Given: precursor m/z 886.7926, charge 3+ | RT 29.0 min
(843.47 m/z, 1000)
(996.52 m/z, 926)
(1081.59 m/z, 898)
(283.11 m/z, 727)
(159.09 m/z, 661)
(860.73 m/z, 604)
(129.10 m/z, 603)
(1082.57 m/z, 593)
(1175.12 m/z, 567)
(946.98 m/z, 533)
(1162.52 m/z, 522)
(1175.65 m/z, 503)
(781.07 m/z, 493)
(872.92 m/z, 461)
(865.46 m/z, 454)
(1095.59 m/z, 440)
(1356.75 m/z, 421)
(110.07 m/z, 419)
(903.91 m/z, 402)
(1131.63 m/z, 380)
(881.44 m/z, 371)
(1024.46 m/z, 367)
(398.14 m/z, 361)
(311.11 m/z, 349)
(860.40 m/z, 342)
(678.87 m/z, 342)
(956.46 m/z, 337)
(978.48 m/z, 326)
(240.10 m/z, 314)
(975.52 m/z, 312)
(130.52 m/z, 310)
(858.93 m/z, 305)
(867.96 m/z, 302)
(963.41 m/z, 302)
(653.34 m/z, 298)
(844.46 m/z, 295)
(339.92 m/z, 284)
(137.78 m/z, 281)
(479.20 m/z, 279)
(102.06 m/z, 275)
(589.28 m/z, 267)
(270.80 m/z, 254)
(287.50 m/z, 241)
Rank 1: M(+15.99)YSVGIVGTGSYAPEKVLTNADLEK, 90%
Modified residues: oxidation on M1; Formula: C117H188N28O40S; Calculated mass: 2657.3258 Da; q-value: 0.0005; Protein match: Beta-ketoacyl-[acyl-carrier-protein] synthase III (fabH, A0A8S0X6P8); Location: 1-25; Protein's organism: Acididesulfobacillus acetoxydans; Stretches of unproven order: M1-Y2, G5-I6, G8-T9, G10-A13, P14-K25
Peaks accounted for:
(843.47 m/z, 1000) (?)
(996.52 m/z, 926) (y19 2+)
(1081.59 m/z, 898) (y21 2+)
(283.11 m/z, 727) (a2)
(159.09 m/z, 661) (?)
(860.73 m/z, 604) (?)
(129.10 m/z, 603) (y1-H2O)
(1082.57 m/z, 593) (?)
(1175.12 m/z, 567) (?)
(946.98 m/z, 533) (y18 2+)
(1162.52 m/z, 522) (?)
(1175.65 m/z, 503) (?)
(781.07 m/z, 493) (?)
(872.92 m/z, 461) (?)
(865.46 m/z, 454) (?)
(1095.59 m/z, 440) (?)
(1356.75 m/z, 421) (y12)
(110.07 m/z, 419) (?)
(903.91 m/z, 402) (?)
(1131.63 m/z, 380) (?)
(881.44 m/z, 371) (?)
(1024.46 m/z, 367) (?)
(398.14 m/z, 361) (b3)
(311.11 m/z, 349) (b2)
(860.40 m/z, 342) (?)
(678.87 m/z, 342) (y12 2+)
(956.46 m/z, 337) (?)
(978.48 m/z, 326) (?)
(240.10 m/z, 314) (?)
(975.52 m/z, 312) (?)
(130.52 m/z, 310) (?)
(858.93 m/z, 305) (y16-H2O 2+)
(867.96 m/z, 302) (y16 2+)
(963.41 m/z, 302) (?)
(653.34 m/z, 298) (?)
(844.46 m/z, 295) (?)
(339.92 m/z, 284) (?)
(137.78 m/z, 281) (?)
(479.20 m/z, 279) (b4-H2O)
(102.06 m/z, 275) (imm E)
(589.28 m/z, 267) (?)
(270.80 m/z, 254) (?)
(287.50 m/z, 241) (?)

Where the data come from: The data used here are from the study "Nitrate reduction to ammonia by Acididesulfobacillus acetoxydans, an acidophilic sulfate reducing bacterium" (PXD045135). This sample is of Acididesulfobacillus acetoxydans origin. Sample details: strain: DSM 29876; material: cells; medium: anoxic basal medium with glycerol and yeast extract; time: mid-exponential phase; treatment: sulfate as electron acceptor (20 mM sulfate). Digestion enzyme: trypsin. The instrument was Orbitrap Exploris 480, and the fragmentation method was HCD.